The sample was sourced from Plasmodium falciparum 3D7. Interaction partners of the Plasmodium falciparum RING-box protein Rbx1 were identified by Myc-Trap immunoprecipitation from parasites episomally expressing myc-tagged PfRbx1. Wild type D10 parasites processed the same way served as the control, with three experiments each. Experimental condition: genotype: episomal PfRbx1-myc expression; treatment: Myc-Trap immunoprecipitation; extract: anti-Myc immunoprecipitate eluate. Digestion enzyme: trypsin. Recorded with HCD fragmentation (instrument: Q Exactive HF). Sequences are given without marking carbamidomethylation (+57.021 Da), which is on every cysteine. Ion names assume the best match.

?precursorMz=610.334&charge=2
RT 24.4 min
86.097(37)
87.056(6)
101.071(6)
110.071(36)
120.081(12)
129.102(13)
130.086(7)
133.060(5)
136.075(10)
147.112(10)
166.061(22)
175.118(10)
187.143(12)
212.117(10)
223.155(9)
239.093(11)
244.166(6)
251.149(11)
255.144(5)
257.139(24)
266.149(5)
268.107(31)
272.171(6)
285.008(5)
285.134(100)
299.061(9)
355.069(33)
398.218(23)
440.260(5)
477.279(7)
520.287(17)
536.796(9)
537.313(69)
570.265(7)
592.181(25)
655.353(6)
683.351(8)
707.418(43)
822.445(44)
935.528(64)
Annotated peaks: y1 +R (175.118), y2 +P (272.171), y4 +PA (440.260), y5 +P (537.313), y7 +GI (707.418), y8 +D (822.445), y9 +L (935.528), y10^2+ +H (536.796), b2 +FH (285.134), b3 +L (398.218), b5 +DG (570.265), b6 +I (683.351), y2-NH3 (255.144), y5-NH3 (520.287), a2 (257.139), a6 (655.353), internal-HL-CO (223.155), internal-HL (251.149), internal-PPA (266.149), Imm-L/I (86.097), Imm-H (110.071), Imm-F (120.081)
ID: FHLDGIPPAPR (0.99)
Chemical formula: C57H86N16O14
Calculated monoisotopic mass: 1218.6509 Da
Share of listed intensity explained: 71%